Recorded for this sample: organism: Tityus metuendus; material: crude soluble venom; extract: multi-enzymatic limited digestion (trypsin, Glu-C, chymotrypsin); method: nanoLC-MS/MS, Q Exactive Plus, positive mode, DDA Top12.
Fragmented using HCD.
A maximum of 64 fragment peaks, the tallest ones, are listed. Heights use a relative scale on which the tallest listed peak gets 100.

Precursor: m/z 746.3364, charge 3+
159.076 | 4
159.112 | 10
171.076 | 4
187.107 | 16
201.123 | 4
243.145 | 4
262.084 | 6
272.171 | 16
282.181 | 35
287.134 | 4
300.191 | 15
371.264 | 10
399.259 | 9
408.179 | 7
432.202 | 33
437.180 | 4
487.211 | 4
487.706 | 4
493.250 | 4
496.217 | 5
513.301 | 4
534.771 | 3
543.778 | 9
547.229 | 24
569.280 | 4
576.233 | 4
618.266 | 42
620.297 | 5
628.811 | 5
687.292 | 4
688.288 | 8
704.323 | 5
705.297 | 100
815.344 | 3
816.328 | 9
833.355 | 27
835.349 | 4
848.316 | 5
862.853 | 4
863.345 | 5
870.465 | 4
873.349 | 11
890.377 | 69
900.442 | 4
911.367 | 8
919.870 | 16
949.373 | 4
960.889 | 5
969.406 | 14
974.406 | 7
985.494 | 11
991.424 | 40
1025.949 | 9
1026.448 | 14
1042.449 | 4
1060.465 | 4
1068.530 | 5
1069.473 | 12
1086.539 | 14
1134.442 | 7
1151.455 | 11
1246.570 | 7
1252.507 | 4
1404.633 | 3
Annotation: internal TG (159.076); a2 (159.112); b2 (187.107); internal SL (201.123); internal NK (243.145); internal CTG (262.084); b3-H2O (282.181); internal TGQ (287.134); b3 (300.191); a4 (371.264); b4 (399.259); y8-NH3^2 (437.180); b9^2 (493.250); b5 (513.301); b10-H2O^2 (534.771); b10^2 (543.778); y11^2 (576.233); y16^2 (862.853); b8 (870.465); y8-NH3 (873.349); y8 (890.377); y17-NH3^2 (911.367); y17^2 (919.870); y18-NH3^2 (960.889); y18^2 (969.406); b9 (985.494); y19^2 (1025.949); y19^2 13C (1026.448); y20-H2O^2 (1060.465); b10-H2O (1068.530); y20^2 (1069.473); b10 (1086.539); y11 (1151.455); y12 (1252.507)
Putative peptide: VSLVNKNDDTCTGQSADCPRN
Assignment confidence: leaning, 65%
Runners-up: VSLVNKNDDTCGTQSADCPRN - doubtful, 25%
The order of two neighbouring residues is in doubt.